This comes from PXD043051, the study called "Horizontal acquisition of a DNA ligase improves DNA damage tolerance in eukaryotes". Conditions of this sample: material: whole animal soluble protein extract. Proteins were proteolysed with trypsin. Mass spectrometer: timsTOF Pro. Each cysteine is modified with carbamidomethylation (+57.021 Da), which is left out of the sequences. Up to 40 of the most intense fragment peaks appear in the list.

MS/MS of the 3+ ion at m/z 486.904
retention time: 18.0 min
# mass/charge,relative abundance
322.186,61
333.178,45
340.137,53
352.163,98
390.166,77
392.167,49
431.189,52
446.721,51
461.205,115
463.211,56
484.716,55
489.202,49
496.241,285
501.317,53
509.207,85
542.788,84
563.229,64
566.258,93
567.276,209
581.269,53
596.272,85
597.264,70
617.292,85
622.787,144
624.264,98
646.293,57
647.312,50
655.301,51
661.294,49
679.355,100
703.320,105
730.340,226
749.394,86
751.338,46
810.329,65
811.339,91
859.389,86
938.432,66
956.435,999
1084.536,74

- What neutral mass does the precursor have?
  1457.690 Da, i.e. (m/z − 1.00728) × 3.

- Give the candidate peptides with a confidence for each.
  LTCKPEYAYGEK
Est. probability: 0.99

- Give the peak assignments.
  956.435,y8
496.241,y4
730.340,y6
567.276,y5
622.787,y10²⁺
461.205,int PEYA
624.264,int PEYAY
859.389,y7
390.166,int PEY
1084.536,y9
938.432,y8-H2O
446.721,b7²⁺
333.178,y3

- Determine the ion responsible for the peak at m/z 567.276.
  The peak at m/z 567.276 is assigned to y5, which represents the last 5 residues (AYGEK), charge 1+.

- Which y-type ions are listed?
  y3, y4, y5, y6, y7, y8, y9 and y10.

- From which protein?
  peptidylprolyl isomerase (XAT740_LOCUS36695, A0A815PEA2, Adineta ricciae), residues 93 to 104.